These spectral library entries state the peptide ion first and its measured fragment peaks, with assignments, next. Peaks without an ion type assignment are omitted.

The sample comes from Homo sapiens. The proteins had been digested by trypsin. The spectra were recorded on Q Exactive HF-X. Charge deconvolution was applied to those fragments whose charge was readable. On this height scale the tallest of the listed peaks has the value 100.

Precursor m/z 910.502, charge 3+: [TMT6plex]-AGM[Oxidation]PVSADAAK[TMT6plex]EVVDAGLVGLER
(175.1190 | 53) (y1+)
(230.1701 | 90) (intact tag)
(273.2119 | 16) (a1+)
(301.2068 | 17) (b1+)
(358.2283 | 18) (b2+)
(441.2661 | 34) (b3-CH4SO+)
(474.2662 | 9) (y4+)
(505.2643 | 12) (b3+)
(637.3878 | 8) (b5-CH4SO+)
(814.4778 | 100) (y8+)
(929.5038 | 14) (y9+)
(1028.5743 | 20) (y10+)
(1127.6423 | 16) (y11+)
(1409.8156 | 14) (b11-CH4SO+)
(1538.8575 | 32) (b12-CH4SO+)
(1637.9233 | 15) (b13-CH4SO+)
(1684.9760 | 18) (y14+)
(1701.9307 | 9) (b13+)
(1736.9894 | 15) (b14-CH4SO+)
(1756.0216 | 91) (y15+)
(1852.0232 | 56) (b15-CH4SO+)
(1871.0442 | 9) (y16+)
(1916.0159 | 10) (b15+)
(1942.0795 | 12) (y17+)
(1980.0793 | 19) (b17-CH4SO+)
(2029.1169 | 17) (y18+)
(2044.0784 | 10) (b17+)
(2093.1606 | 16) (b18-CH4SO+)
(2365.2905 | 13) (y22-CH4SO+)
(2729.4878 | 77) (p+)
P(correct): 0.99

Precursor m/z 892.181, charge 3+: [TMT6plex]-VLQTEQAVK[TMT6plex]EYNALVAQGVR
(101.0711 | 2) (imm(Q))
(112.0869 | 1) (imm(R-NH3))
(136.0757 | 3) (imm(Y))
(158.0925 | 3) (y1-NH3+)
(175.1190 | 14) (y1+)
(230.1703 | 37) (intact tag)
(242.1506 | 2) (internal LQ)
(301.2440 | 8) (a1+)
(329.2386 | 15) (b1+)
(331.2098 | 2) (y3+)
(442.2427 | 1) (y4-NH3+)
(442.3233 | 7) (b2+)
(530.3046 | 4) (y5+)
(570.3810 | 6) (b3+)
(629.3736 | 2) (y6+)
(671.4301 | 2) (b4+)
(742.4595 | 2) (y7+)
(800.4736 | 4) (b5+)
(813.4961 | 3) (y8+)
(927.5375 | 2) (y9+)
(928.5339 | 5) (b6+)
(999.5691 | 4) (b7+)
(1023.5894 | 3) (b14++)
(1090.6006 | 5) (y10+)
(1098.6392 | 2) (b8+)
(1219.6434 | 5) (y11+)
(1455.8979 | 4) (b9+)
(1576.9062 | 8) (y12+)
(1584.9437 | 5) (b10+)
(1675.9723 | 5) (y13+)
(1747.0110 | 4) (y14+)
(1862.0397 | 8) (b12+)
(1875.0712 | 4) (y15+)
(1933.0833 | 7) (b13+)
(2004.1104 | 2) (y16+)
(2105.1594 | 6) (y17+)
(2346.2976 | 14) (y19+)
(2674.5383 | 100) (p+)
P(correct): 0.99

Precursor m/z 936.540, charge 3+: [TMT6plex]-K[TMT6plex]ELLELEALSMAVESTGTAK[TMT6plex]
(102.0550 | 3) (imm(E))
(104.0529 | 3) (imm(M))
(143.1181 | 3) (internal AV-CO)
(159.0763 | 2) (internal TG)
(171.1129 | 2) (internal AV)
(183.1128 | 2) (internal LS-H2O)
(201.1236 | 3) (internal LS)
(203.0851 | 2) (internal MA)
(219.0802 | 2) (internal SM)
(229.1185 | 3) (internal VE)
(230.1700 | 35) (intact tag)
(290.1171 | 3) (internal SMA)
(358.7387 | 2) (b2++)
(376.2755 | 22) (y1+)
(415.2809 | 5) (b3++)
(447.3130 | 10) (y2+)
(548.3615 | 6) (y3+)
(587.4283 | 2) (b1+)
(605.3826 | 16) (y4+)
(706.4302 | 11) (y5+)
(716.4717 | 2) (b2+)
(793.4676 | 20) (y6+)
(829.5560 | 1) (b3+)
(904.4911 | 5) (y7-H2O+)
(922.5056 | 16) (y7+)
(942.6390 | 8) (b4+)
(1021.5728 | 11) (y8+)
(1071.6823 | 35) (b5+)
(1092.6104 | 9) (y9+)
(1184.7675 | 23) (b6+)
(1223.6517 | 3) (y10+)
(1285.8149 | 6) (a7+)
(1310.6797 | 6) (y11+)
(1313.8085 | 87) (b7+)
(1356.8563 | 3) (a8+)
(1366.8323 | 2) (b8-H2O+)
(1384.8458 | 100) (b8+)
(1497.9312 | 39) (b9+)
(1566.9523 | 55) (b10-H2O+)
(1697.9904 | 16) (b11-H2O+)
(1716.0009 | 3) (b11+)
(1787.0415 | 8) (b12+)
P(correct): 0.99

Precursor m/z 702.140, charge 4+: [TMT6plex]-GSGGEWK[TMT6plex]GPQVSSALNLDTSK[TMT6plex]
(101.0710 | 6) (imm(Q))
(159.0918 | 13) (imm(W))
(230.1703 | 83) (intact tag)
(283.1404 | 8) (internal GPQ)
(376.2759 | 48) (y1+)
(463.3084 | 42) (y2+)
(564.3564 | 50) (y3+)
(617.3115 | 19) (b5+)
(661.3727 | 10) (y4-H2O+)
(679.3832 | 54) (y4+)
(792.4675 | 14) (y5+)
(884.9753 | 7) (b14-H2O++)
(906.5107 | 9) (y6+)
(1160.6483 | 90) (b7+)
(1217.6698 | 57) (b8+)
(1414.7856 | 17) (a10+)
(1442.7812 | 100) (b10+)
(1541.8501 | 36) (b11+)
(1628.8844 | 23) (b12+)
(1687.9187 | 11) (a13+)
(1697.9032 | 24) (b13-H2O+)
(1715.9150 | 31) (b13+)
(1758.9576 | 14) (a14+)
(1786.9520 | 45) (b14+)
(2014.0775 | 16) (b16+)
P(correct): 0.99

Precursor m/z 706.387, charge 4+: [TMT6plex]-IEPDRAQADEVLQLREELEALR
(101.0709 | 3) (imm(Q))
(102.0549 | 2) (imm(E))
(112.0869 | 2) (imm(R-NH3))
(158.0925 | 3) (y1-NH3+)
(175.1190 | 15) (y1+)
(213.0880 | 1) (internal PD)
(230.1702 | 12) (intact tag)
(242.1500 | 1) (internal LQ)
(271.1765 | 2) (y2-NH3+)
(315.2595 | 2) (a1+)
(343.2540 | 3) (b1+)
(359.2401 | 5) (y3+)
(444.3024 | 1) (a2+)
(472.2974 | 8) (b2+)
(601.3677 | 3) (y5+)
(684.3810 | 5) (b4+)
(730.4102 | 2) (y6+)
(741.3887 | 1) (b17+++)
(823.4508 | 2) (b5-NH3+)
(840.4782 | 2) (b5+)
(859.4522 | 4) (y7+)
(894.4894 | 3) (b6-NH3+)
(998.5273 | 3) (y8-NH3+)
(1111.6158 | 1) (y9-NH3+)
(1128.6364 | 2) (y9+)
(1225.6385 | 10) (b9+)
(1239.6644 | 1) (y10-NH3+)
(1256.6956 | 1) (y10+)
(1326.6855 | 1) (a10+)
(1354.6816 | 11) (b10+)
(1425.7554 | 1) (a11+)
(1453.7488 | 9) (b11+)
(1468.8483 | 4) (y12+)
(1566.8291 | 7) (b12+)
(1597.8907 | 8) (y13+)
(1694.8931 | 4) (b13+)
(1712.9189 | 4) (y14+)
(1783.9561 | 5) (y15+)
(1894.9913 | 2) (y16-NH3+)
(1912.0129 | 2) (y16+)
(1964.0800 | 2) (b15+)
(1983.0520 | 4) (y17+)
(2122.1255 | 2) (y18-NH3+)
(2139.1516 | 11) (y18+)
(2335.2456 | 3) (b18+)
(2351.2334 | 7) (y20+)
(2436.2947 | 5) (a19+)
(2464.2903 | 13) (b19+)
(2480.2856 | 2) (y21+)
(2507.3345 | 3) (a20+)
(2535.3284 | 7) (b20+)
(2620.4172 | 2) (a21+)
(2648.3989 | 4) (b21+)
(2822.5232 | 100) (p+)
P(correct): 0.99